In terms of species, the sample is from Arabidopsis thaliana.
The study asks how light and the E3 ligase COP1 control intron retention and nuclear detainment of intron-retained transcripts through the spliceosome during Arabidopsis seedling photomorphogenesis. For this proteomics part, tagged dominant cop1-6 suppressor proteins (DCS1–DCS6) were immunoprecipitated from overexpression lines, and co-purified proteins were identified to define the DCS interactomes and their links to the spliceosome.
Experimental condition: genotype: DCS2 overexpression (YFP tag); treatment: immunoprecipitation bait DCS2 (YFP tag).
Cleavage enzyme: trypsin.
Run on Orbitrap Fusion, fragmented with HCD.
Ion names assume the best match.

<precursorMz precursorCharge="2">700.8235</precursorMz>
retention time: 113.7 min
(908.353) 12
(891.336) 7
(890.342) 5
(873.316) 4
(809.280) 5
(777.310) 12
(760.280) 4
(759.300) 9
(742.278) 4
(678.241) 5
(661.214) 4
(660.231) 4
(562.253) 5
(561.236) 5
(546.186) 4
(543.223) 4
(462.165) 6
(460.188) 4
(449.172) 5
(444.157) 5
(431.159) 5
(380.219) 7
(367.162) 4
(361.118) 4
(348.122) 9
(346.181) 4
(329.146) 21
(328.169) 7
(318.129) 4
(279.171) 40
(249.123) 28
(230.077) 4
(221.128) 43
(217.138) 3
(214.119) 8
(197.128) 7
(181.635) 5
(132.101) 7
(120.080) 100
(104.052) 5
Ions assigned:
132.101 → y1
279.171 → y2
380.219 → y3
214.119 → b2
329.146 → b3
460.188 → b4
561.236 → b5
777.310 → b7
908.353 → b8
543.223 → b5-H2O
759.300 → b7-H2O
760.280 → b7-NH3
890.342 → b8-H2O
221.128 → int TF-CO
230.077 → int ND
249.123 → int TF
318.129 → int TSE
328.169 → int MIT-H2O
346.181 → int MIT
348.122 → int DMT
361.118 → int NDM
449.172 → int MTSE
462.165 → int NDMT
104.052 → M immonium
120.080 → F immonium
Putative peptide: VNDMTSEMITFL
Estimated probability: 99%
Chemical formula: C60H97N13O21S2 | Monoisotopic mass: 1399.6363 Da | Explained intensity: 84% | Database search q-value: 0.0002 | Cleavage: one end was not made by the enzyme